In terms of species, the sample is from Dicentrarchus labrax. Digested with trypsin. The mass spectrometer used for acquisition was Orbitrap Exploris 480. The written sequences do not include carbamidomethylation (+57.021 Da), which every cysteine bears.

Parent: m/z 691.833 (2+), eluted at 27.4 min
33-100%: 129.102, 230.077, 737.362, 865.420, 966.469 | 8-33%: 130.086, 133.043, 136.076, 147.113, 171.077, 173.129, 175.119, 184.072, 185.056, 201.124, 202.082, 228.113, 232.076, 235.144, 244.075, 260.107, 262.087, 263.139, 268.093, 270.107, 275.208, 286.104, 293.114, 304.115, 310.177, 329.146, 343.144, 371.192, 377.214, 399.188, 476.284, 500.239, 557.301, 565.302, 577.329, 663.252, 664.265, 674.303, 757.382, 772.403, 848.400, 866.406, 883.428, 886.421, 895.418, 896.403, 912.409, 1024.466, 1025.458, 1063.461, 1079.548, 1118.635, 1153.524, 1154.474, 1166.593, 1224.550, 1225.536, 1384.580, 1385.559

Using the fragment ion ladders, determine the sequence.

For precursor m/z 691.833 and charge 2+: neutral mass 1381.651 Da.

In the y series, reading runs from the C-terminus and begins at water plus a proton (19.018):
y1 175.119: +156.101 = R
y3 377.214: +202.095 = perhaps A + M, or T + T (order unknown)
y4 476.284: +99.070 = V
y5 577.329: +101.045 = T
y6 737.362: +160.033 = C(+57.02)
y7 865.420: +128.058 = Q
y8 966.469: +101.049 = T
y9 1079.548: +113.079 = L/I
y10 1166.593: +87.045 = S
Step from the final y ion to the whole peptide (MH+): 216.07 = perhaps D + T, or E + S (order unknown)

Partial sequence: {216.07}SLTQCTV{202.095}R. I and L are not distinguished.

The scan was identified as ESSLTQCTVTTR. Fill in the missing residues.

216.07: ES, 216.075 by calculation
202.095: TT, 202.095 by calculation
The peptide's calculated mass is 1381.651 Da.

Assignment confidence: 99%
Labelled peaks: {"y1": 175.12, "y3": 377.21, "y4": 476.28, "y5": 577.33, "y6": 737.36, "y7": 865.42, "y8": 966.47, "y9": 1079.55, "y10": 1166.59, "b3": 304.12, "y7-NH3": 848.40, "b3-H2O": 286.10, "b4-H2O": 399.19, "b5-H2O": 500.24, "imm(C(cam))": 133.04}